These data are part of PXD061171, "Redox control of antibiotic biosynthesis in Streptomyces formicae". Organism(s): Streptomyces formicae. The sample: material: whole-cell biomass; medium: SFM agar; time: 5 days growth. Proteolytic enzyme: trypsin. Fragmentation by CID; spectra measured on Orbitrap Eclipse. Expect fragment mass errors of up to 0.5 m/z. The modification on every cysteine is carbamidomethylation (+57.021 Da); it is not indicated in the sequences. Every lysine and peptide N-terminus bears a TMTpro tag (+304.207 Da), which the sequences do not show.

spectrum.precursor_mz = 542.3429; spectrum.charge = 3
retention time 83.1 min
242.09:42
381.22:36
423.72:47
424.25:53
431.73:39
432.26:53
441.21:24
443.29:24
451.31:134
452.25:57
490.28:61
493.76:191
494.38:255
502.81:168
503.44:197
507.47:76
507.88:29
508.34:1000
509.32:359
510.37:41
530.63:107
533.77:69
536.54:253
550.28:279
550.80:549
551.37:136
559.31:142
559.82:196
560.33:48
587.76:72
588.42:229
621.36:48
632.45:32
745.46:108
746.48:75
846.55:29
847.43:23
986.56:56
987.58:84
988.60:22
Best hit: VDIITGTLGK (prob. 99%)
PTMs: only the fixed ones
Elemental formula: C61[13C]14H131N13[15N]4O21
Mass error: +0.7 ppm
Explained intensity: 61%
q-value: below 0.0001
Organism: Streptomyces formicae
Stretches of unproven order: V1-I3, G6-T7
Assigned peaks: 423.72 = b5(2+), 443.29 = b6-18(2+), 451.31 = y1, 490.28 = y2-18, 493.76 = b7-18(2+), 502.81 = b7(2+), 508.34 = y2, 509.32 = y2 M+1, 536.54 = parent-18(3+), 550.80 = b8-18(2+), 559.82 = b8(2+), 587.76 = b9(2+), 621.36 = y3, 632.45 = b3, 745.46 = b4, 846.55 = b5, 986.56 = b7-18